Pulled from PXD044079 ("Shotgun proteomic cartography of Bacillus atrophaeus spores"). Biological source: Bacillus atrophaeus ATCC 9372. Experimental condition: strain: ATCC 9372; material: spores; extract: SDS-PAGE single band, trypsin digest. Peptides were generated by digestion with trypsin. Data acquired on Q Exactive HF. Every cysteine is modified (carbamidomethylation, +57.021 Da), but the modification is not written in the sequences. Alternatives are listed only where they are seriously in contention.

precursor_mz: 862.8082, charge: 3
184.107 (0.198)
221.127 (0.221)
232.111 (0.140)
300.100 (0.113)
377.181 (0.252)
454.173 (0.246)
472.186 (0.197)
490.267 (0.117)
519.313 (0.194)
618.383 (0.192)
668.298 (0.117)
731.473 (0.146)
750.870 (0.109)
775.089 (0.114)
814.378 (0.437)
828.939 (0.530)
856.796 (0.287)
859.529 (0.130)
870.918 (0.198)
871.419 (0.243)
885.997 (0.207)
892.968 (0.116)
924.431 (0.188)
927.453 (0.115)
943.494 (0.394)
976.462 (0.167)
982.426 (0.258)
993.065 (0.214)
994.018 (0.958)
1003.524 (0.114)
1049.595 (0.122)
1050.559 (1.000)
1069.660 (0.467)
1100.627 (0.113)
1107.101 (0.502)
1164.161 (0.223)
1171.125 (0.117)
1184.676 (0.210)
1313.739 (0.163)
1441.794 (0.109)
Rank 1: QMGATLTISIEKEDPLQIVSALTK - probable, 90%
PTMs: none
Elemental formula: C113H196N28O38S
Theoretical neutral mass: 2585.3986 Da
Precursor error: +1.6 ppm
Share of listed intensity explained: 31%
Bond coverage: 11 of 23
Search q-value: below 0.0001
Species: Bacillus atrophaeus
Measured neutral mass: 2585.403 Da
Order not shown by the fragments: Q1-M2, G3-T5, T7-I8, S9-K12, P15-L16, S20-K24
Assignments:
232.111 a2
300.100 b3-NH3
472.186 b5-NH3
519.313 y5
618.383 y6
731.473 y7
750.870 b14-NH3(2+)
856.796 precursor-H2O(3+)
859.529 y8
885.997 y16(2+)
993.065 y18(2+)
1049.595 y19(2+)
1069.660 y10
1164.161 y22(2+)
1184.676 y11
1313.739 y12